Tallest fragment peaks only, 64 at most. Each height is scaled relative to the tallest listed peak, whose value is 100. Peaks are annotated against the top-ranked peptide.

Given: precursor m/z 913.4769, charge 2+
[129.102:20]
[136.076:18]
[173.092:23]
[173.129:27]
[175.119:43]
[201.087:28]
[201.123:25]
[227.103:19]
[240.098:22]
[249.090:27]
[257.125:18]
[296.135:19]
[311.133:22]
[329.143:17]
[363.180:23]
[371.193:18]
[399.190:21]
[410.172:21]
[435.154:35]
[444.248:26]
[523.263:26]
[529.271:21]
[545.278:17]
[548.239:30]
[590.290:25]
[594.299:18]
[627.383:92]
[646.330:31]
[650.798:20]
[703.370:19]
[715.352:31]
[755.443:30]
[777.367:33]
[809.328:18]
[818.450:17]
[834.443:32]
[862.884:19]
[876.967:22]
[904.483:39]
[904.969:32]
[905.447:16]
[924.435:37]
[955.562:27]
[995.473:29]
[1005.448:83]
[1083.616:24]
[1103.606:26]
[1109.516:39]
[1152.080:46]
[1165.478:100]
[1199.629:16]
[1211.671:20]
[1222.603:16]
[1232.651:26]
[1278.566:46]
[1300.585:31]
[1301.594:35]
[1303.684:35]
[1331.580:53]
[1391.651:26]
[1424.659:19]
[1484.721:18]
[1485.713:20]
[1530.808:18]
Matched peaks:
| m/z | ion |
|---|---|
| 175.119 | y1 +R |
| 590.290 | y6 |
| 703.370 | y7 +I |
| 1103.606 | y11 |
| 1232.651 | y12 +E |
| 1303.684 | y13 +A |
| 1530.808 | y15 +NL |
| 834.443 | y16²⁺ +H |
| 296.135 | b3 +TGH |
| 410.172 | b4 +N |
| 523.263 | b5 +L |
| 594.299 | b6 +A |
| 905.447 | b9-H2O |
| 904.969 | p-NH3²⁺ |
Suggested sequence: TGHNLAESLTVIGDVSGR
Confidence in the match: 99%
Alternatives: none in contention
Molecular formula: C76H128N24O28; Calculated mass: 1824.9330 Da; Precursor error: +3.4 ppm; Share of listed intensity explained: 19%

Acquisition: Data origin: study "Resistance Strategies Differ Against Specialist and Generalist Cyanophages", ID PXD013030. Sample details: organism: Synechococcus; treatment: cyanophage infection. Peptides were produced with trypsin as the protease. Instrument = Q Exactive; fragmentation = HCD.